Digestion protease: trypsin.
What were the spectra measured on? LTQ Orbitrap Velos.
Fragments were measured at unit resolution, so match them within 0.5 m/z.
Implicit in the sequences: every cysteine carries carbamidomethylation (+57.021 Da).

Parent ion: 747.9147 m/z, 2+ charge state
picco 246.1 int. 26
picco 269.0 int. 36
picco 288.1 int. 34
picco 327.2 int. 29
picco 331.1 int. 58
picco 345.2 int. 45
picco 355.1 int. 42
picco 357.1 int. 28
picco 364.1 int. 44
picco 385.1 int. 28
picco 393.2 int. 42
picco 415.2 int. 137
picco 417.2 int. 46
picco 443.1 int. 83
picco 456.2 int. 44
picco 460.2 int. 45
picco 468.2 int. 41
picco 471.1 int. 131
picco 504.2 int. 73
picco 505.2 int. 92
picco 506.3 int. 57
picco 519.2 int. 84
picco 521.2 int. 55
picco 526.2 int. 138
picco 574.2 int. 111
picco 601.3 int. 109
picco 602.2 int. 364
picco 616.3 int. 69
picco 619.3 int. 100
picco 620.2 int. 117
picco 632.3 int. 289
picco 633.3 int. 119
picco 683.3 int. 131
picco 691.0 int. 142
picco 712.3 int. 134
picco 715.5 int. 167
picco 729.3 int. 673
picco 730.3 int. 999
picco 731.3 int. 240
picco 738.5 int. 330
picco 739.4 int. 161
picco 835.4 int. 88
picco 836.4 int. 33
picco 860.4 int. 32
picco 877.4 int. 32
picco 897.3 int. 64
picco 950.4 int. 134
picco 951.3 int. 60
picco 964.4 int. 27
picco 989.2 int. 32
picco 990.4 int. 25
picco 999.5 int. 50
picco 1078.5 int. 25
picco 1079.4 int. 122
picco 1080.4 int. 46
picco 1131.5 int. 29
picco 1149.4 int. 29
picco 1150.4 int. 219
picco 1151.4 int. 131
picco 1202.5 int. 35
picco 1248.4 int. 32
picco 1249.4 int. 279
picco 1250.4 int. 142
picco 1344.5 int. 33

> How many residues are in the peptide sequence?
15 residues long.

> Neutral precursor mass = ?
Multiplying (m/z − 1.00728) by 2 gives a neutral mass of 1493.815 Da.

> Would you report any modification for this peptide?
Yes, record a SILAC label on K2 and a SILAC label on K15.

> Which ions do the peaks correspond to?
602.2 is b12 2+; 738.5 is p-H2O 2+; 632.3 is a6; 1249.4 is y13; 1150.4 is y12; 1250.4 is y13 iso1; 950.4 is y10; 1151.4 is y12 iso1; 1079.4 is y11; 835.4 is y9; 951.3 is y10 iso1; 1080.4 is y11 iso1; 417.2 is y5-H2O; 345.2 is b3; 364.1 is y4; 1202.5 is b12; 1344.5 is b14; 836.4 is y9 iso1; 860.4 is b8; 1131.5 is b11; 327.2 is b3-H2O; 246.1 is b2

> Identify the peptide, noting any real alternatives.
1. IK[+4.0251]VAEDEAEAAAAAK[+4.0251] (0.99)